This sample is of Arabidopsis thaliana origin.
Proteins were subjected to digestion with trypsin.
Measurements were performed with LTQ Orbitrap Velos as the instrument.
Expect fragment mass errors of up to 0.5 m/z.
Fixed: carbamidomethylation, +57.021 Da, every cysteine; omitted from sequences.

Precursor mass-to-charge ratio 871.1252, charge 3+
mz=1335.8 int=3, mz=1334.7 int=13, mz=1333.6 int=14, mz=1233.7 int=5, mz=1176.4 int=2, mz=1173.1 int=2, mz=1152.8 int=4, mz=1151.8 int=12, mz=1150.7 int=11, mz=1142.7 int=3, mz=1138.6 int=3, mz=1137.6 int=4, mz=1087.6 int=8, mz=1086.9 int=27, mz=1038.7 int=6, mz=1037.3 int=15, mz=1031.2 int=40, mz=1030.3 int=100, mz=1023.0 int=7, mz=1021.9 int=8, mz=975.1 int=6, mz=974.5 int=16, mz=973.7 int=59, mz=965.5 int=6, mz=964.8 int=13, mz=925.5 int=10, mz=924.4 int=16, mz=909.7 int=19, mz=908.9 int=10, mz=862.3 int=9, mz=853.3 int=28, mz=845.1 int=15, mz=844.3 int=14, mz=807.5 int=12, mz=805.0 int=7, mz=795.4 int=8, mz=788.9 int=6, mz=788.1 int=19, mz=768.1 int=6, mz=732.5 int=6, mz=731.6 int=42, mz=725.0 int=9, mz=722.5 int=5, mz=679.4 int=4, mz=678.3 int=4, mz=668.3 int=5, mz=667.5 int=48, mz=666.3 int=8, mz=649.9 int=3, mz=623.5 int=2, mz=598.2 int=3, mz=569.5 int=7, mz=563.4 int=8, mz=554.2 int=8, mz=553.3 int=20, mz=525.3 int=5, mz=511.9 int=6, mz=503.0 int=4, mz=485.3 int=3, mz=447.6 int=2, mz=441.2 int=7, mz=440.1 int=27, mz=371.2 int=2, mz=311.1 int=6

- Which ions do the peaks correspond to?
  563.4 y4, 678.3 y5, 511.9 y8^2, 1137.6 y9, 1333.6 y11, 667.5 y11^2, 731.6 y12^2, 788.1 y13^2, 844.3 y14^2, 908.9 y15^2, 973.7 y16^2, 1030.3 y17^2, 1086.9 y18^2, 725.0 y18^3, 311.1 b3, 440.1 b4, 553.3 b5, 666.3 b6, 924.4 b8, 679.4 b12-H2O^2, 441.2 b4+i, 554.2 b5+i, 925.5 b8+i, 1138.6 y9+i, 1334.7 y11+i

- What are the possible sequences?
  #1 [-17.0265]-QAQEIIEELLKPVDESQDFIKR	0.99

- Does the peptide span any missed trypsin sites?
  1, C-terminal to K21.